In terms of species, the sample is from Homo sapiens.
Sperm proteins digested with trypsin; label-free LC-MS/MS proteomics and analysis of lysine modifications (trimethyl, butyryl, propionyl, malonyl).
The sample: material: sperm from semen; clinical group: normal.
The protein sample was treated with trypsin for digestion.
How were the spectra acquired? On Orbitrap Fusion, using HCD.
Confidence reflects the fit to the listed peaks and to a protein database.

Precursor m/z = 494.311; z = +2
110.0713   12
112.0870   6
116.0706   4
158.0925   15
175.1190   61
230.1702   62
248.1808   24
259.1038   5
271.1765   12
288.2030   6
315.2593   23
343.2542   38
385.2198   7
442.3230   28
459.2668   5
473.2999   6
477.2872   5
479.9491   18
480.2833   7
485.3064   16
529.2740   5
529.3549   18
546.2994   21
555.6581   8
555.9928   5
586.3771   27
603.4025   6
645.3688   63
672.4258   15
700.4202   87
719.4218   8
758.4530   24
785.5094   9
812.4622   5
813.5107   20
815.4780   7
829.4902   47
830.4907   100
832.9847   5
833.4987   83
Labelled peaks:
700.4202 b_5
645.3688 y_6
230.1702 intact tag
175.1190 y_1
343.2542 b_1
442.3230 b_2
586.3771 b_4
315.2593 a_1
546.2994 y_5
813.5107 b_6
529.3549 b_3
485.3064 precursor-H2O 2+
158.0925 y_1-NH3
672.4258 a_5
271.1765 y_2-NH3
785.5094 a_6
385.2198 y_3-NH3
112.0870 immonium R-NH3
288.2030 y_2
459.2668 y_4
259.1038 int(SGN)
529.2740 y_5-NH3
Likeliest peptide: [+229.1629]-IVSGNLR (prob. 95%)
Elemental formula: C40[13C]4H79N12[15N]O12 | Monoisotopic mass: 986.6076 Da | Order not fixed by the main ion series: none